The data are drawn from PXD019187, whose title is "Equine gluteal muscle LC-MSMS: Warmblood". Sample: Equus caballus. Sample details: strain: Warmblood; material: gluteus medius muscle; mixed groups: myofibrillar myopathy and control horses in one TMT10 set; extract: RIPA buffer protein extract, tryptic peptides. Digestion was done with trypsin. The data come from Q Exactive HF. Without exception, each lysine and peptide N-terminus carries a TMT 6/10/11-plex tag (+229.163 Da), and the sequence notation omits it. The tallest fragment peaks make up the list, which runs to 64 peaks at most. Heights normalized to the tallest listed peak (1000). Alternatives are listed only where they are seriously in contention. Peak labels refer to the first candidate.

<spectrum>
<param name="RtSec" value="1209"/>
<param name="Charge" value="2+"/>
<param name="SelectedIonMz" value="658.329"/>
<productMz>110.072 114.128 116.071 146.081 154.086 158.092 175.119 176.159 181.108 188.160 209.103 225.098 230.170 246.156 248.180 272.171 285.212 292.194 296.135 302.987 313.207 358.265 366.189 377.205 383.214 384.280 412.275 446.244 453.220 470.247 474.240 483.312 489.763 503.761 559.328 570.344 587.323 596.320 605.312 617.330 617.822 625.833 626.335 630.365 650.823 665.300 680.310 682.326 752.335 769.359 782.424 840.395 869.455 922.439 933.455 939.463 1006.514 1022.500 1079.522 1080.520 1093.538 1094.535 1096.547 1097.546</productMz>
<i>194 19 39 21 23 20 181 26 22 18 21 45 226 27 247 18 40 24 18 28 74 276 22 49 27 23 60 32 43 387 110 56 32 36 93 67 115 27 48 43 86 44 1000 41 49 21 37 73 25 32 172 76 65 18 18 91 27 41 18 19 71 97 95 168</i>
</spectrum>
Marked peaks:
  175.119 y1
  246.156 y2
  383.214 y3
  470.247 y4
  682.326 y6
  769.359 y7
  840.395 y8
  939.463 y9
  377.205 b1
  933.455 b7
  158.092 y1-NH3
  366.189 y3-NH3
  453.220 y4-NH3
  665.300 y6-NH3
  752.335 y7-NH3
  922.439 y9-NH3
  412.275 b2-CH4SO
  483.312 b3-CH4SO
  570.344 b4-CH4SO
  782.424 b6-CH4SO
  869.455 b7-CH4SO
  1006.514 b8-CH4SO
  626.335 parent-CH4SO++
  296.135 SHA internal
  110.072 imm(H)
  230.170 whole tag
Match: M[Oxidation]VASPDSHAR - 99%
PTMs: oxidation on M1 | Chemical formula: C51[13C]4H91N16[15N]O18S | Explained intensity: 57% | Bonds covered: 8 of 9 | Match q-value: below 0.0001 | Species: Equus caballus | Observed mass: 1314.643 Da